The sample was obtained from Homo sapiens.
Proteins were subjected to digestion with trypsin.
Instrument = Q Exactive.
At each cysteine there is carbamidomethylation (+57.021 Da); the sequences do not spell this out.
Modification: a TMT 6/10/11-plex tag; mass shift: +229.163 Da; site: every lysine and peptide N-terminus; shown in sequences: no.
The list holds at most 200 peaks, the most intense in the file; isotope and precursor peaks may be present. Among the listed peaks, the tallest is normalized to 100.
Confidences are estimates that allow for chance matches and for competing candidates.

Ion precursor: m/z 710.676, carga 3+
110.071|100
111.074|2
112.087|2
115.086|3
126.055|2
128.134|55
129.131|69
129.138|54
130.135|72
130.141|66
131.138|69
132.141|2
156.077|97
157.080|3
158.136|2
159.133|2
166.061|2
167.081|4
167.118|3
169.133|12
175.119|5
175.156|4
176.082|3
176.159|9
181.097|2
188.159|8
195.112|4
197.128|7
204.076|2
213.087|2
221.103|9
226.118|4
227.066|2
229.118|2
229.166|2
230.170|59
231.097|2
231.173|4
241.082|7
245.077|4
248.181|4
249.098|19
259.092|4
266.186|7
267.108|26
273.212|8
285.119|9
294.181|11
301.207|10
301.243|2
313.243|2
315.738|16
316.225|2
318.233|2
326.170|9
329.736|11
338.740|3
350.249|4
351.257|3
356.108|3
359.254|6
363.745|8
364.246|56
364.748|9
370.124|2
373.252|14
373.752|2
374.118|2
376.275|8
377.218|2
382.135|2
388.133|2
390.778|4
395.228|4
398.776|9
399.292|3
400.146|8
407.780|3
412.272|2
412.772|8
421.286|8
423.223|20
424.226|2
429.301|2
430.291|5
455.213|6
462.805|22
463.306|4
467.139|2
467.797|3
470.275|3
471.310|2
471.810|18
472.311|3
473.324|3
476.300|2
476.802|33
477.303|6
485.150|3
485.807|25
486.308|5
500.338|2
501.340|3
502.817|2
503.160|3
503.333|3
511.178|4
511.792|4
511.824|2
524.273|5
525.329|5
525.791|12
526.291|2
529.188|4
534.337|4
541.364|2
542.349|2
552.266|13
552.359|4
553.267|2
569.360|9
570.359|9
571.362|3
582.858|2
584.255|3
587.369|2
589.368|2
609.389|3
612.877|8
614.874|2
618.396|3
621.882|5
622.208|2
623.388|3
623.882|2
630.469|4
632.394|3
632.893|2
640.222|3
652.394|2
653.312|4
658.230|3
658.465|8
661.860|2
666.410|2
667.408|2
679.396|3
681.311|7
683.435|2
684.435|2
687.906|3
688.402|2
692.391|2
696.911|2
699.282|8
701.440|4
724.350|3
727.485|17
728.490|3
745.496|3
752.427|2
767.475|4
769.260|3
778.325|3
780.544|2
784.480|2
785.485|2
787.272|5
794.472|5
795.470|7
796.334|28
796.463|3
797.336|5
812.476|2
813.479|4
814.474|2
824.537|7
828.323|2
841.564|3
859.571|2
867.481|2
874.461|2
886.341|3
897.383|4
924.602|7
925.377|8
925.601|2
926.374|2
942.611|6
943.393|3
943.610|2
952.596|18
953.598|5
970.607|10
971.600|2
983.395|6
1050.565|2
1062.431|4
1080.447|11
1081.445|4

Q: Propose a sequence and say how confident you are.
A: AKS[Phospho]PQPPVEEEDEH (0.99)

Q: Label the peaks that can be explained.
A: 110.07 -> imm. H, 111.07 -> imm. H M+1, 128.13 -> reporter ion, 129.13 -> reporter ion, 129.14 -> reporter ion, 130.14 -> reporter ion, 130.14 -> reporter ion, 131.14 -> reporter ion, 132.14 -> reporter ion M+1, 156.08 -> y1, 157.08 -> y1 M+1, 167.12 -> int. PP-28, 169.13 -> int. PV-28, 195.11 -> int. PP, 197.13 -> int. PV, 226.12 -> int. PQ, 227.07 -> int. ED-18, 229.12 -> int. VE, 230.17 -> cleaved tag, 231.10 -> int. EE-28, 231.17 -> cleaved tag M+1, 241.08 -> int. EE-18, 245.08 -> int. ED, 259.09 -> int. EE, 267.11 -> y2-18, 273.21 -> a1, 285.12 -> y2, 294.18 -> int. PPV, 301.21 -> b1, 326.17 -> int. PVE, 329.74 -> b2(2+), 356.11 -> int. EED-18, 364.25 -> b3-98(2+), 364.75 -> b3-98(2+) M+1, 370.12 -> int. EEE-18, 374.12 -> int. EED, 382.14 -> y3-18, 388.13 -> int. EEE, 400.15 -> y3, 412.77 -> b4-98(2+), 423.22 -> int. PPVE, 424.23 -> int. PPVE M+1, 455.21 -> int. PVEE, 476.80 -> b5-98(2+), 477.30 -> b5-98(2+) M+1, 503.16 -> int. EEED, 511.18 -> y4-18, 525.33 -> b6-98(2+), 525.79 -> b5(2+), 526.29 -> b5(2+) M+1, 529.19 -> y4, 552.27 -> int. PPVEE, 553.27 -> int. PPVEE M+1, 584.26 -> int. PVEEE, 623.39 -> b8-98(2+), 630.47 -> a2, 640.22 -> y5-18, 658.23 -> y5, 658.47 -> b2, 681.31 -> int. PPVEEE, 687.91 -> b9-98(2+), 688.40 -> b9-98(2+) M+1, 699.28 -> int. PVEEED, 727.49 -> b3-98, 728.49 -> b3-98 M+1, 752.43 -> b10-98(2+), 769.26 -> y6-18, 787.27 -> y6, 824.54 -> b4-98, 874.46 -> b12-98(2+), 886.34 -> y7, 952.60 -> b5-98, 953.60 -> b5-98 M+1, 983.40 -> y8, 1050.57 -> b5, 1062.43 -> y9-18, 1080.45 -> y9, 1081.45 -> y9 M+1

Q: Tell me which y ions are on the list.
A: y1, y2, y3, y4, y5, y6, y7, y8 and y9.

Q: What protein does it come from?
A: Heterogeneous nuclear ribonucleoprotein U (HNRNPU, Q00839), residues 269 to 282.

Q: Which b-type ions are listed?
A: b1, b2 and b5.

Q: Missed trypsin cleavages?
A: Uncut after K2; total 1.